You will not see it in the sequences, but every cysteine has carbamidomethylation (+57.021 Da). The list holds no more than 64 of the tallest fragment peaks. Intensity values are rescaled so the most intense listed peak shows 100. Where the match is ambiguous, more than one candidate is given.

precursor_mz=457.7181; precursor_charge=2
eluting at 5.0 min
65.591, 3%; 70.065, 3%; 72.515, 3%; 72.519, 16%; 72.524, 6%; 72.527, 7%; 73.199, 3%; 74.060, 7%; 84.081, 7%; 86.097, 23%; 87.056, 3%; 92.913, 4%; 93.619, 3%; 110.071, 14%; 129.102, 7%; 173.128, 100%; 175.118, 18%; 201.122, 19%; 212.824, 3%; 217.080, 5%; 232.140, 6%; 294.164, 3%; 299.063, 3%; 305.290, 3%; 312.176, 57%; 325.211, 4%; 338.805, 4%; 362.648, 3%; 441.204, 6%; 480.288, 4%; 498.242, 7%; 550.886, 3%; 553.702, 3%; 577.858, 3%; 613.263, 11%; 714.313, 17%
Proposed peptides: {"SLTDADHR": "high"}
Precursor error: -4.1 ppm | Share of listed intensity explained: 71% | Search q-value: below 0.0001 | Observed mass: 913.422 Da
Ions assigned:
74.060,immonium T
86.097,immonium L/I
110.071,immonium H
173.128,a_2
175.118,y_1
201.122,b_2
217.080,int. TD
294.164,y_2-H2O
312.176,y_2
498.242,y_4
613.263,y_5
714.313,y_6

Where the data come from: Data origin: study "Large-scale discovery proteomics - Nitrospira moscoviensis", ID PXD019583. Species: Nitrospira moscoviensis. Sample conditions: run type: fraction series; strain: M-1; genome: NZ_CP011801.1; material: cells; medium: NOB mineral salts medium with nitrite; setting: membrane bioreactor, steady state; extract: soluble protein fraction, high pH reversed-phase fractionated; fraction: high pH fraction 8. Digestion enzyme: trypsin. These spectra were measured on Q Exactive.